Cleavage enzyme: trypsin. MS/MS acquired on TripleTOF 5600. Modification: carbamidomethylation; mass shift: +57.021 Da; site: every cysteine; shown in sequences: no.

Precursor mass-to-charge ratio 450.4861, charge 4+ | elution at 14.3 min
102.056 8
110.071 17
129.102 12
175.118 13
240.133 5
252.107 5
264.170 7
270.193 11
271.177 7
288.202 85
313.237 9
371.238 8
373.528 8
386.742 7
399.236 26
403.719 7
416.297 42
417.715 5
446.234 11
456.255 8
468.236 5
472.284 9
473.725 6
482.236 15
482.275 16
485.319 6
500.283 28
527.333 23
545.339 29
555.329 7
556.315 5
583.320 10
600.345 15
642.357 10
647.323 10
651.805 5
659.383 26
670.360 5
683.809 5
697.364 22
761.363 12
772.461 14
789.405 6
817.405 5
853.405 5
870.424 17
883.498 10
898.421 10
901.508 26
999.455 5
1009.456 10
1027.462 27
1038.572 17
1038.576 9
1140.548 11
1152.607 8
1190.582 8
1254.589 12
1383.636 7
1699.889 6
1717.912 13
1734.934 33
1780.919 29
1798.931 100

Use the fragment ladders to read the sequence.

The precursor has m/z 450.4861 and charge 4+, which gives a neutral mass of 1797.915 Da.

y-ion series, C-terminus onward, starting at 19.018 (water plus a proton):
y1 175.118: +156.100 = R
y2 288.202: +113.084 = L/I
y3 416.297: +128.095 = K
y4 545.339: +129.042 = E
y5 659.383: +114.044 = N
y6 772.461: +113.078 = L/I
y7 901.508: +129.047 = E
y8 1038.572: +137.064 = H
y9 1152.607: +114.035 = N
Difference between MH+ and the last y ion: 646.32 = a gap (residues unknown)

b series from the N-terminal end, starting value H+ (1.007):
b2 270.193: +269.186 = a gap consistent with L/I + R
b3 399.236: +129.043 = E
b4 500.283: +101.047 = T
b5 647.323: +147.040 = M(+15.99)
b6 761.363: +114.040 = N
b7 898.421: +137.058 = H
b8 1027.462: +129.041 = E
b9 1140.548: +113.086 = L/I
b10 1254.589: +114.041 = N
b11 1383.636: +129.047 = E
The gap from the last b ion to the whole peptide (MH+, less water) is 397.28, which corresponds to a gap (residues unknown)

Sequence with mass gaps: {269.186}ETM[Oxidation]NHELNEKLR. Mass does not tell L from I, so L stands for either.

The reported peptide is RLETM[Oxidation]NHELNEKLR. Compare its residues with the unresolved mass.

RL weighs 269.185, for the gap of 269.186.
Peptide mass: 1797.916 Da (calculated).

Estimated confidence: 99%
Matched peaks:
102.06	imm E
110.07	imm H
175.12	y1
252.11	internal NH
264.17	y4-H2O++
270.19	b2
271.18	y2-NH3
288.20	y2
371.24	a3
386.74	y6++
399.24	b3
416.30	y3
446.23	precursor-NH3++++
482.28	b4-H2O
500.28	b4
527.33	y4-H2O
545.34	y4
583.32	b5-CH4SO
642.36	y5-NH3
647.32	b5
659.38	y5
683.81	b11-NH3++
697.36	b6-CH4SO
761.36	b6
772.46	y6
870.42	a7
883.50	y7-H2O
898.42	b7
901.51	y7
1009.46	b8-H2O
1027.46	b8
1038.57	y8
1140.55	b9
1152.61	y9
1254.59	b10
1383.64	b11
1798.93	precursor